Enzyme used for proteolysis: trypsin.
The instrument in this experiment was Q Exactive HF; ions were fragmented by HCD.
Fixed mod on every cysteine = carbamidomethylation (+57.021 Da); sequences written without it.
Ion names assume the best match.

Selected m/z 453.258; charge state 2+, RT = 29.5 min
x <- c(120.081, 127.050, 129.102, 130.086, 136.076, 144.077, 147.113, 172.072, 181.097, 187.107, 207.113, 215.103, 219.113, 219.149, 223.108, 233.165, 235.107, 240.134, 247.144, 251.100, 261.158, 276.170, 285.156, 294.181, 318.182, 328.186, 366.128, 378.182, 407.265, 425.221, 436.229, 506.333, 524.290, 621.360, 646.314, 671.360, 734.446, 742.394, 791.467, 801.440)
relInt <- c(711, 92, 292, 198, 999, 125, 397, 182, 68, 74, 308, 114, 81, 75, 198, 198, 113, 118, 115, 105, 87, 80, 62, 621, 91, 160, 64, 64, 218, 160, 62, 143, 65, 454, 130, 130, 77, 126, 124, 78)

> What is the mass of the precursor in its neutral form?
Evaluating 2 × (m/z − 1.00728) gives 904.501 Da.

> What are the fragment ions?
120.081: imm F
129.102: y1-H2O
130.086: y1-NH3
144.077: a2
147.113: y1
172.072: b2
187.107: int(DV-CO)
215.103: int(DV)
233.165: int(LF-CO)
261.158: int(LF)
276.170: y2-H2O
285.156: b3
294.181: y2
328.186: int(LDV)
407.265: y3
506.333: y4
621.360: y5
734.446: y6
791.467: y7

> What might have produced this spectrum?
NGLDVLFK [confident]

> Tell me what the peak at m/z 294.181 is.
m/z: 294.181 | Ion: y2 | Description: the last 2 residues (FK), charge 1+